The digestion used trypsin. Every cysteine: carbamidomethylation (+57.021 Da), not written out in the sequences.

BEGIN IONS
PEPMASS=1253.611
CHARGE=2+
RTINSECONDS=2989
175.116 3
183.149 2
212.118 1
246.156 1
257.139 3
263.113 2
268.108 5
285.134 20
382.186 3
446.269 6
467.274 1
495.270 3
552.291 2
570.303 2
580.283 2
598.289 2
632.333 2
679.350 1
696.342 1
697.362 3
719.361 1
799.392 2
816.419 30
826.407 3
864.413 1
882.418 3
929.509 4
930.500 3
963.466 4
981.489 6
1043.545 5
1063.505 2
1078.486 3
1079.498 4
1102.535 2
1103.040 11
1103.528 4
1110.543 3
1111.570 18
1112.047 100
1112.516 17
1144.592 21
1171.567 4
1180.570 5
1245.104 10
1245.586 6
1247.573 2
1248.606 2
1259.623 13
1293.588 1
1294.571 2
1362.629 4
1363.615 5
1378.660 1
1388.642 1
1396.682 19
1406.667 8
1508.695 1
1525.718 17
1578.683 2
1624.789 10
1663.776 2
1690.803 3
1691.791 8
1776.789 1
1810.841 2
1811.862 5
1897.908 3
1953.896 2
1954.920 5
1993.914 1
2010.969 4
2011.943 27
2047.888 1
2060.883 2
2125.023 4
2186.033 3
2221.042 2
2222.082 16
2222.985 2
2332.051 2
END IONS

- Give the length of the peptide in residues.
  Peptide length = 23 residues.

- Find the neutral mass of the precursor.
  The neutral mass is 2505.207 Da, from (m/z − 1.00728) × 2.

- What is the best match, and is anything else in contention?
  FHPIGGSWVEHDTNLPSGESLAR
How sure: firm

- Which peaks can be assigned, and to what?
  175.116 -> y1; 246.156 -> y2; 446.269 -> y4; 632.333 -> y6; 719.361 -> y7; 816.419 -> y8; 929.509 -> y9; 1043.545 -> y10; 1144.592 -> y11; 1259.623 -> y12; 1396.682 -> y13; 1525.718 -> y14; 1624.789 -> y15; 1810.841 -> y16; 1897.908 -> y17; 1954.920 -> y18; 2011.943 -> y19; 2125.023 -> y20; 2222.082 -> y21; 285.134 -> b2; 382.186 -> b3; 495.270 -> b4; 552.291 -> b5; 696.342 -> b7; 882.418 -> b8; 981.489 -> b9; 1110.543 -> b10; 1247.573 -> b11; 1362.629 -> b12; 1690.803 -> b15; 799.392 -> y8-NH3; 1378.660 -> y13-H2O; 1508.695 -> y14-NH3; 1993.914 -> y19-H2O; 1102.535 -> y21-H2O^2; 1103.040 -> y21-NH3^2; 1171.567 -> y22-NH3^2; 864.413 -> b8-H2O; 963.466 -> b9-H2O; 257.139 -> a2; 467.274 -> a4; 1245.104 -> prec-NH3^2

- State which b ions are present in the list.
  b2, b3, b4, b5, b7, b8, b9, b10, b11, b12 and b15.